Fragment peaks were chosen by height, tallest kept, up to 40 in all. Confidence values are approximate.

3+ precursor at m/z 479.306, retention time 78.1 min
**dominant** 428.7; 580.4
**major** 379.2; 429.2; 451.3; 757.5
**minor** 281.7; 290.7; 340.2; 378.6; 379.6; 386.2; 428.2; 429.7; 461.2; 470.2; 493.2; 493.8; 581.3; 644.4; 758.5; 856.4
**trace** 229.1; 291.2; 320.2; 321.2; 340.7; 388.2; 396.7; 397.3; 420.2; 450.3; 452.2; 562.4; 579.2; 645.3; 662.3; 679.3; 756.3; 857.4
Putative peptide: (tmtpro)-LPELVEK(tmtpro) (confident)
Monoisotopic mass: 1434.8943 Da; Share of listed intensity explained: 71%; Precursor neutral mass: 1434.896 Da; Residues the ladder does not order: L1-P2
Fragment annotation:
ion	m/z
y2++	290.7
y3++	340.2
b4++	379.2
y4++	396.7
b5++	428.7
y1	451.3
y5++	461.2
b6++	493.2
y2-H2O	562.4
y2	580.4
y2 13C	581.3
b3	644.4
b3 13C	645.3
y3	679.3
b4	757.5
b4 13C	758.5
b5	856.4

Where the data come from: Sample species: Streptomyces formicae. Conditions of this sample: material: whole-cell biomass; medium: SFM agar; time: 5 days growth. enzyme=trypsin. Data were collected with CID fragmentation on Orbitrap Eclipse. The fragment scans are low resolution (about ±0.5 m/z).